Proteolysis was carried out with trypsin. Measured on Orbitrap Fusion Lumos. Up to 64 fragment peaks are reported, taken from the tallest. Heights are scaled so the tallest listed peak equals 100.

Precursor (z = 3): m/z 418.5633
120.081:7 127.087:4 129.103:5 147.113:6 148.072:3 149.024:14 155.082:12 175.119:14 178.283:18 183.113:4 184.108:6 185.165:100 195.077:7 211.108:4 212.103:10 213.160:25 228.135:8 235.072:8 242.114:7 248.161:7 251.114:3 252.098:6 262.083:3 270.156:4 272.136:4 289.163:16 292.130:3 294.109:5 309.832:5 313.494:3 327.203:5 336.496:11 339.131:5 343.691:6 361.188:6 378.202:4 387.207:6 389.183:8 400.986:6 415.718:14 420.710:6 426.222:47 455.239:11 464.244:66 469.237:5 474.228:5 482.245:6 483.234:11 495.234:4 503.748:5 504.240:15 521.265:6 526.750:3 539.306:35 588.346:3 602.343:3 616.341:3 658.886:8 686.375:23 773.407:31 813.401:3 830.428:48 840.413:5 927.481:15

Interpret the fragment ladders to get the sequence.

Neutral mass 1252.668 Da (precursor m/z 418.5633, 3+).

y ladder (C-terminus first), start = water + proton (19.018):
y1 175.119: +156.101 = R
y2 289.163: +114.044 = N
y3 426.222: +137.059 = H
y4 539.306: +113.084 = L/I
y5 686.375: +147.069 = F
y6 773.407: +87.032 = S
y7 830.428: +57.021 = G
y8 927.481: +97.053 = P
Remainder from the last y ion to MH+: 326.19 = a gap that this step does not resolve

b series read N-terminus first; origin at a proton (1.007):
b2 213.160: +212.153 = a gap, perhaps L/I + V
b3 327.203: +114.043 = N

These singly charged ions give only part of the sequence: <gap 212.153>NPGSFLHNR. I and L are not distinguished.

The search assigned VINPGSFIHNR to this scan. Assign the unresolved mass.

VI accounts for the 212.153 gap (calc. 212.152).
Whole peptide: calculated 1252.668 Da, measured 1252.668.

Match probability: 99%
Explained peaks: 175.119 y1 +R; 289.163 y2 +N; 426.222 y3 +H; 539.306 y4 +I; 270.156 y4^2+; 686.375 y5 +F; 343.691 y5^2+; 773.407 y6 +S; 387.207 y6^2+; 830.428 y7 +G; 415.718 y7^2+; 927.481 y8 +P; 464.244 y8^2+; 309.832 y8^3+; 521.265 y9^2+ +N; 213.160 b2 +VI; 327.203 b3 +N; 272.136 y2-NH3; 378.202 y6-H2O^2+; 813.401 y7-NH3; 455.239 y8-H2O^2+; 185.165 a2; 127.087 internal PG-CO; 155.082 internal PG; 184.108 internal NP-CO; 212.103 internal NP; 228.135 internal IN; 242.114 internal PGS; 292.130 internal GSF; 389.183 internal PGSF; 120.081 immonium F